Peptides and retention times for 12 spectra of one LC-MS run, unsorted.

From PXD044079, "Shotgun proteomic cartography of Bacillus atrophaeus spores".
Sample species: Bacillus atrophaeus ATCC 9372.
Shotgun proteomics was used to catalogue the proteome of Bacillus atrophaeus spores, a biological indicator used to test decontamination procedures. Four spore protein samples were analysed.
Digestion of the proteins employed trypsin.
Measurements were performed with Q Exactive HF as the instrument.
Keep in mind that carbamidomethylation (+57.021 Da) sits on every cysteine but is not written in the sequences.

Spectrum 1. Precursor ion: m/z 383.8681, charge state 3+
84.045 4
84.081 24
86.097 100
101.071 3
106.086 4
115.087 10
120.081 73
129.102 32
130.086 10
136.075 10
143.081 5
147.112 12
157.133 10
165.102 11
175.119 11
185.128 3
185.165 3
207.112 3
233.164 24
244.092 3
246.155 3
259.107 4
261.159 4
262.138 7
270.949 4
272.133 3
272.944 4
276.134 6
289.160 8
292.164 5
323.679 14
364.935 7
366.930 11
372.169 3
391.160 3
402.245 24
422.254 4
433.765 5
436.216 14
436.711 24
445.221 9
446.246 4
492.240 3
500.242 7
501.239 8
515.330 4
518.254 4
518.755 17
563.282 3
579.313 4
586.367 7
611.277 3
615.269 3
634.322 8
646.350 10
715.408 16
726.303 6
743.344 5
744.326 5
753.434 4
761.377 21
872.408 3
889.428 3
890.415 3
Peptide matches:
1. LFQDVREDK	very high, 99%
Fragment matches: 84.045 = imm. E-H2O, 84.081 = imm. K-NH3, 86.097 = imm. L/I, 101.071 = imm. Q, 120.081 = imm. F, 129.102 = y1-H2O, 130.086 = y1-NH3, 147.112 = y1, 233.164 = a2, 244.092 = int(QD), 261.159 = b2, 262.138 = y2, 276.134 = int(FQ), 323.679 = y5++, 391.160 = int(FQD), 436.216 = b7-NH3++, 436.711 = y7-NH3++, 445.221 = y7++, 500.242 = int(DVRE), 518.755 = y8++, 646.350 = y5, 761.377 = y6, 872.408 = y7-NH3, 889.428 = y7
Further peaks fit a co-eluting peptide: AAYKEAILNR, charge 3, m/z 383.55; its peaks: 143.081 = b2, 175.119 = y1, 289.160 = y2, 402.245 = y3, 515.330 = y4, 563.282 = b5, 586.367 = y5, 634.322 = b6, 715.408 = y6
RT (min): 37.8

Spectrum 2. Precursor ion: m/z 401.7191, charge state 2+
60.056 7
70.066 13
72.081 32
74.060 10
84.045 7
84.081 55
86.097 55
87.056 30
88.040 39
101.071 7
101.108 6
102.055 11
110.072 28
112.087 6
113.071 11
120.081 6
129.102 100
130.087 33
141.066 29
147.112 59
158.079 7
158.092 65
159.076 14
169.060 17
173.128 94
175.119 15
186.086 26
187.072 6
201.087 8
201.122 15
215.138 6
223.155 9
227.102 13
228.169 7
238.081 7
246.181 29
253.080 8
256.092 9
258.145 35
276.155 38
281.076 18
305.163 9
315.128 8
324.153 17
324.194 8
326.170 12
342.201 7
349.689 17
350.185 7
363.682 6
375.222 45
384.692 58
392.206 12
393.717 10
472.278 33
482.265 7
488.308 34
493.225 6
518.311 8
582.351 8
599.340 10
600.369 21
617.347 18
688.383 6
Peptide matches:
1. NAEIVEK	very high, 99%
Fragment matches: 72.081 = imm. V, 84.045 = imm. E-H2O, 84.081 = imm. K-NH3, 86.097 = imm. L/I, 87.056 = a1, 101.108 = imm. K, 102.055 = imm. E, 129.102 = y1-H2O, 130.087 = y1-NH3, 147.112 = y1, 158.092 = a2, 169.060 = b2-NH3, 186.086 = b2, 258.145 = y2-H2O, 276.155 = y2, 315.128 = b3, 342.201 = int(EIV), 375.222 = y3, 488.308 = y4, 599.340 = y5-H2O, 617.347 = y5, 688.383 = y6
RT (min): 20.6

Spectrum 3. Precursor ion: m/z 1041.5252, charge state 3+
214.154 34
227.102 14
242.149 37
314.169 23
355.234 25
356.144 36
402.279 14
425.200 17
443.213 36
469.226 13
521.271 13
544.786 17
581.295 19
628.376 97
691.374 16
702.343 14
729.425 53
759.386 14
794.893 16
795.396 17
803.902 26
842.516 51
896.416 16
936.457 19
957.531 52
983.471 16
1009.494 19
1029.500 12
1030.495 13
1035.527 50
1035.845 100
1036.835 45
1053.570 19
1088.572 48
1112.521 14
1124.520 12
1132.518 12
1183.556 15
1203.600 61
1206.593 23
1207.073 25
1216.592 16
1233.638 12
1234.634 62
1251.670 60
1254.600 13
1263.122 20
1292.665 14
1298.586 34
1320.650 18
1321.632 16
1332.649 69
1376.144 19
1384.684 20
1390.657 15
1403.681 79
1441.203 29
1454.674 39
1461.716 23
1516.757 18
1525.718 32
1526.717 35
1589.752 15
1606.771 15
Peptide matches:
1. QLLQDLGREPTPEEIAEDMDLTPEKVR	very high, 99%
Fragment matches: 214.154 = a2, 227.102 = int(EP), 242.149 = b2, 314.169 = int(EIA), 355.234 = b3, 356.144 = int(PEE), 402.279 = y3, 425.200 = int(EPTP), 443.213 = int(EEIA), 469.226 = int(PEEI), 544.786 = y9++, 581.295 = b5-NH3, 628.376 = y5, 702.343 = y12++, 729.425 = y6, 794.893 = b14-H2O++, 795.396 = b14-NH3++, 803.902 = b14++, 842.516 = y7, 936.457 = y16++, 957.531 = y8, 1009.494 = b18-NH3++, 1035.527 = y18++, 1035.845 = p-NH3+++, 1053.570 = b9, 1088.572 = y9, 1132.518 = b20-NH3++, 1203.600 = y10, 1206.593 = y21++, 1233.638 = b11-H2O, 1234.634 = b11-NH3, 1251.670 = b11, 1254.600 = y22-NH3++, 1263.122 = y22++, 1320.650 = y23++, 1332.649 = y11, 1376.144 = y24-NH3++, 1384.684 = y24++, 1403.681 = y12, 1441.203 = y25++, 1516.757 = y13, 1589.752 = b14-NH3
RT (min): 110.0

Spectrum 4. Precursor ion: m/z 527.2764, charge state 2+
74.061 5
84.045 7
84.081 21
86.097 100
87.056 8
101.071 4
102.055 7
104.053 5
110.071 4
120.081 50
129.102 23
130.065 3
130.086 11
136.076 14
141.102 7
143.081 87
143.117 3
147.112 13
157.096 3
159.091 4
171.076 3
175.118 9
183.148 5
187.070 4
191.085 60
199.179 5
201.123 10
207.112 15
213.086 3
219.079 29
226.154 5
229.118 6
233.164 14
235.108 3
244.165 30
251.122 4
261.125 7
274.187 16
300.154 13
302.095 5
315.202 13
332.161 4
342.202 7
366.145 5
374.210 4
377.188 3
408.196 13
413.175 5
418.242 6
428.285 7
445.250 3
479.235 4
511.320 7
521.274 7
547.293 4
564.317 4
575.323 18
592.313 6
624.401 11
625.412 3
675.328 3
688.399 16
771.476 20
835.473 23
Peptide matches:
1. SMFLM[Oxidation]LAPK	very high, 99%
Fragment matches: 84.081 = imm. K-NH3, 86.097 = imm. L/I, 104.053 = imm. M, 120.081 = imm. F, 129.102 = y1-H2O, 130.086 = y1-NH3, 147.112 = y1, 191.085 = a2, 219.079 = b2, 226.154 = y2-H2O, 244.165 = y2, 261.125 = int(LM[Oxidation]), 315.202 = y3, 332.161 = int(M[Oxidation]LA), 366.145 = b3, 374.210 = int(LM[Oxidation]L), 408.196 = int(FLM[Oxidation]), 418.242 = y7++, 428.285 = y4, 445.250 = int(LM[Oxidation]LA), 479.235 = b4, 511.320 = y5-CH4SO, 575.323 = y5, 688.399 = y6, 771.476 = y7-CH4SO, 835.473 = y7
RT (min): 90.6

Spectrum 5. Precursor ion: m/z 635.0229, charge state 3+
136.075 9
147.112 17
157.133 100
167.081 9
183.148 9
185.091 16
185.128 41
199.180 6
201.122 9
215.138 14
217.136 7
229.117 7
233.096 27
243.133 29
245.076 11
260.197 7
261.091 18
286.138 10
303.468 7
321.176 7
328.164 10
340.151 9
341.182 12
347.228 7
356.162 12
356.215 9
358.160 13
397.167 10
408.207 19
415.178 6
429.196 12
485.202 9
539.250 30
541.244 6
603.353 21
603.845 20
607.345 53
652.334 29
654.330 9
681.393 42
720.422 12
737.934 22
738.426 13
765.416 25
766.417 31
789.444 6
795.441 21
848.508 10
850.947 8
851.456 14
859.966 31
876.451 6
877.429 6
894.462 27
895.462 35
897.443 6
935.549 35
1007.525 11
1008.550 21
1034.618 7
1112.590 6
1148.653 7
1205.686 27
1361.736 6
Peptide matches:
1. ALEDLGVGNVSKLPYSIK	very high, 99%
Fragment matches: 136.075 = imm. Y, 147.112 = y1, 157.133 = a2, 185.128 = b2, 201.122 = int(SI), 215.138 = int(LE-CO), 229.117 = int(DL), 243.133 = int(LE), 245.076 = int(ED), 260.197 = y2, 286.138 = int(DLG), 340.151 = int(LED-H2O), 347.228 = y3, 358.160 = int(LED), 415.178 = int(EDLG), 429.196 = b4, 603.353 = y11++, 607.345 = y5, 681.393 = y13++, 720.422 = y6, 737.934 = y14++, 795.441 = y15++, 848.508 = y7, 851.456 = y16-NH3++, 859.966 = y16++, 935.549 = y8, 1034.618 = y9, 1148.653 = y10, 1205.686 = y11
RT (min): 99.7

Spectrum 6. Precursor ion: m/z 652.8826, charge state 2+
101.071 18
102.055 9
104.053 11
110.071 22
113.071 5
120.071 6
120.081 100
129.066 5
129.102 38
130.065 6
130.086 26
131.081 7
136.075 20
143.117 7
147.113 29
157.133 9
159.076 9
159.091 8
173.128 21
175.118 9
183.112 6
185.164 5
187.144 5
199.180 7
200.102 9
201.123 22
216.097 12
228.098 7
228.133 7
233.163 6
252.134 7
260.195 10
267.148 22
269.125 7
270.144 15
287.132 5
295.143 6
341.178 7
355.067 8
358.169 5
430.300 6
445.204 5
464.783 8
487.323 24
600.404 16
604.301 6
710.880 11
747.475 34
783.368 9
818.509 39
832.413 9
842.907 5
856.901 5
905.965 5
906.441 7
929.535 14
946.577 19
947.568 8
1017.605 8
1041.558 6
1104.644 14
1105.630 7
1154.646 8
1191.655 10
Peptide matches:
1. LSSAQAFIGGLLK	very high, 99%
Fragment matches: 101.071 = imm. Q, 120.081 = imm. F, 129.102 = y1-H2O, 130.086 = y1-NH3, 131.081 = int(SA-CO), 147.113 = y1, 159.076 = int(SA), 173.128 = a2, 183.112 = b2-H2O, 200.102 = int(AQ), 201.123 = b2, 228.133 = int(IGG), 260.195 = y2, 269.125 = int(SAQ-H2O), 270.144 = b3-H2O, 287.132 = int(SAQ), 341.178 = b4-H2O, 358.169 = int(SAQA), 430.300 = y4, 487.323 = y5, 600.404 = y6, 747.475 = y7, 818.509 = y8, 929.535 = y9-NH3, 946.577 = y9, 1017.605 = y10, 1104.644 = y11, 1191.655 = y12
RT (min): 110.6

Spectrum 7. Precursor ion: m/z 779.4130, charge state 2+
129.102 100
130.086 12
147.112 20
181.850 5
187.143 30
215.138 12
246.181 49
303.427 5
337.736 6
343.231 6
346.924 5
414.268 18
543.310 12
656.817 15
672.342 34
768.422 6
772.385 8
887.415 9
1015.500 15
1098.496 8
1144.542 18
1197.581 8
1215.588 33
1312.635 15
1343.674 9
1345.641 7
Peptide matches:
1. TLKAEKDFTYDVK	very high, 99%
Fragment matches: 129.102 = y1-H2O, 130.086 = y1-NH3, 147.112 = y1, 187.143 = a2, 215.138 = b2, 246.181 = y2, 343.231 = b3, 414.268 = b4, 543.310 = b5, 656.817 = b11++, 672.342 = y11++, 768.422 = b7-H2O, 772.385 = y6, 887.415 = y7, 1015.500 = y8, 1144.542 = y9, 1197.581 = y10-H2O, 1215.588 = y10, 1312.635 = b11, 1343.674 = y11
RT (min): 45.2

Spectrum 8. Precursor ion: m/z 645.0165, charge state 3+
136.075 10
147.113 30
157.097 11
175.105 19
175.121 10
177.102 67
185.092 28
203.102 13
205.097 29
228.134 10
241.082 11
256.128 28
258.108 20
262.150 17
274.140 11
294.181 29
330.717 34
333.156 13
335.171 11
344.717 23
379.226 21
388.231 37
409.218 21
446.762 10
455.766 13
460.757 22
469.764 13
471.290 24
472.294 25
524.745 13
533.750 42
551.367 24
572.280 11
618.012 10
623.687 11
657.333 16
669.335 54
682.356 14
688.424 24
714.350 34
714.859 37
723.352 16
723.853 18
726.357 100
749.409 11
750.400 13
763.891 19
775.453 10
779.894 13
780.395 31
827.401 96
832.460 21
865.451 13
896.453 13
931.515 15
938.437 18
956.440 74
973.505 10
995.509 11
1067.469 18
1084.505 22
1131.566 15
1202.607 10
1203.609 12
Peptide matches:
1. LARPLHSYVM[Oxidation]ENVLFK	very high, 99%
Fragment matches: 136.075 = imm. Y, 147.113 = y1, 294.181 = y2, 344.717 = b6++, 379.226 = b7-H2O++, 388.231 = b7++, 460.757 = b8-H2O++, 469.764 = b8++, 551.367 = b5, 623.687 = p-CH4SO+++, 657.333 = b11++, 688.424 = b6, 714.350 = b12++, 749.409 = y6, 763.891 = b13++, 775.453 = b7, 832.460 = y7-CH4SO, 896.453 = y7, 995.509 = y8
RT (min): 70.7

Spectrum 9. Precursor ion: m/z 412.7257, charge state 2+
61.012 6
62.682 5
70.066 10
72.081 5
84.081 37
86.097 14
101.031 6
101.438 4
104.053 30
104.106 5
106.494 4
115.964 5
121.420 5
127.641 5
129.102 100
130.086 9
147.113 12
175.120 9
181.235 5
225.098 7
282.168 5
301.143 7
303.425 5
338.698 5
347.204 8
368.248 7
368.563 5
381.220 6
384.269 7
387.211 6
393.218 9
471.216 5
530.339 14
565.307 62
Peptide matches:
1. MKGSVFR	high, 90%
Fragment matches: 72.081 = imm. V, 84.081 = imm. K-NH3, 104.053 = imm. M, 175.120 = y1, 338.698 = y6-NH3++, 347.204 = y6++, 565.307 = y5
RT (min): 21.9

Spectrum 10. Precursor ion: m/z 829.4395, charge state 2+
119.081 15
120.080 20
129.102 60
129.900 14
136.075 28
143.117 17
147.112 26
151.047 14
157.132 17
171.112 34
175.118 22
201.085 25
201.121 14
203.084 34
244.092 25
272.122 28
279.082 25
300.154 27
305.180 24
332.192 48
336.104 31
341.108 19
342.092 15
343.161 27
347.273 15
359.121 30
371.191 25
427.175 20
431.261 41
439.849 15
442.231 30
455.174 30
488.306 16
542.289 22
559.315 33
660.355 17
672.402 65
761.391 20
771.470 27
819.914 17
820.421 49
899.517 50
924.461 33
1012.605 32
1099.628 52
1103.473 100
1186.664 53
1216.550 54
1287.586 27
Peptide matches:
1. QDDLSSLQVLQVGGAK	very high, 99%
Fragment matches: 129.102 = y1-H2O, 147.112 = y1, 201.121 = y2-NH3, 244.092 = b2, 332.192 = y4, 341.108 = b3-H2O, 342.092 = b3-NH3, 359.121 = b3, 431.261 = y5, 455.174 = b4-NH3, 542.289 = y6-NH3, 559.315 = y6, 672.402 = y7, 771.470 = y8, 820.421 = p-H2O++, 899.517 = y9, 1012.605 = y10, 1099.628 = y11, 1186.664 = y12
RT (min): 102.1

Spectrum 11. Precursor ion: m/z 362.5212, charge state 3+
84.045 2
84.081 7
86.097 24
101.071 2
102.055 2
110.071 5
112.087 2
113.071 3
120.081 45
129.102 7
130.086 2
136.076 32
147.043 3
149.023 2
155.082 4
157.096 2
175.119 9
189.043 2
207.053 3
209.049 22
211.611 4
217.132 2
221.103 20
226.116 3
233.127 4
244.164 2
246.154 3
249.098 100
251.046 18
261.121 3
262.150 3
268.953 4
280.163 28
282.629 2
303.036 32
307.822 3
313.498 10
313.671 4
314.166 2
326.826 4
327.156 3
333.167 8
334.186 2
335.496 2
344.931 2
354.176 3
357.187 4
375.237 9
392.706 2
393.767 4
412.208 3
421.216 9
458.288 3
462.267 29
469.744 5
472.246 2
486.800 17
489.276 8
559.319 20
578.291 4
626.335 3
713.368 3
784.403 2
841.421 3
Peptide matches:
1. FPGASHNLSR	very high, 99%
Fragment matches: 86.097 = imm. L/I, 110.071 = imm. H, 112.087 = imm. R-NH3, 120.081 = imm. F, 175.119 = y1, 217.132 = a2, 226.116 = int(PGA), 262.150 = y2, 313.498 = y9+++, 313.671 = y5++, 357.187 = y6++, 375.237 = y3, 392.706 = y7++, 412.208 = y8-H2O++, 421.216 = y8++, 469.744 = y9++, 472.246 = y4-NH3, 489.276 = y4, 626.335 = y5, 713.368 = y6, 784.403 = y7, 841.421 = y8
RT (min): 29.7

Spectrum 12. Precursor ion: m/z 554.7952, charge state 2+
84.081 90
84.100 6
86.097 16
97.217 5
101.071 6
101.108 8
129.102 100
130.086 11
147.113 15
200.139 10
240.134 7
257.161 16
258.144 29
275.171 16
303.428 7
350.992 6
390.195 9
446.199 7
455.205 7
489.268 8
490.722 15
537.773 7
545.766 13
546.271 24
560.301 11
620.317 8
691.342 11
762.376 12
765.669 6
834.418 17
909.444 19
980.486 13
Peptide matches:
1. KAFAMAVDQK	very high, 99%
Fragment matches: 84.081 = imm. K-NH3, 101.071 = imm. Q, 101.108 = a1, 129.102 = y1-H2O, 130.086 = y1-NH3, 147.113 = y1, 200.139 = b2, 257.161 = y2-H2O, 258.144 = y2-NH3, 275.171 = y2, 390.195 = y3, 489.268 = y4, 546.271 = p-NH3++, 560.301 = y5, 620.317 = b6, 691.342 = y6, 762.376 = y7, 834.418 = b8, 909.444 = y8, 980.486 = y9
RT (min): 35.8